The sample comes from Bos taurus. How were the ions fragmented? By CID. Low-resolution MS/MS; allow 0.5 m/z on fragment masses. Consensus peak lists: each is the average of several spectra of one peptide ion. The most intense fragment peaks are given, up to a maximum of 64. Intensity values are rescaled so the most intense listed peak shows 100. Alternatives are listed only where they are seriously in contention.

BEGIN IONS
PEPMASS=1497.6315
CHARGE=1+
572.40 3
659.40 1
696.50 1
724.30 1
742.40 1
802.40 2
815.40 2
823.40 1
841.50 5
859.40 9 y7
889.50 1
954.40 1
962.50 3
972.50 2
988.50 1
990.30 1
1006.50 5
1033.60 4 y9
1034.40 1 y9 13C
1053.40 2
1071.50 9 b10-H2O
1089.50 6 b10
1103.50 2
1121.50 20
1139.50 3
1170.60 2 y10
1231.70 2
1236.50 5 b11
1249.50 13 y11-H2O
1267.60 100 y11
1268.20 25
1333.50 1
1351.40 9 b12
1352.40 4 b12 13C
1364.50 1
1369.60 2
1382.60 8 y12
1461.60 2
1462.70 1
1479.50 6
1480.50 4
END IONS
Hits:
  DDPHACYSTVFDK [0.99]
PTMs: none
Molecular formula: C65H92N16O23S
Share of listed intensity explained: 62%
Backbone bonds with an ion: 8 of 12
Source protein: Albumin (ALB, P02769)
Location: 387-399
Taxon: Bos taurus
Order not fixed by the main ion series: A5-C6, Y7-V10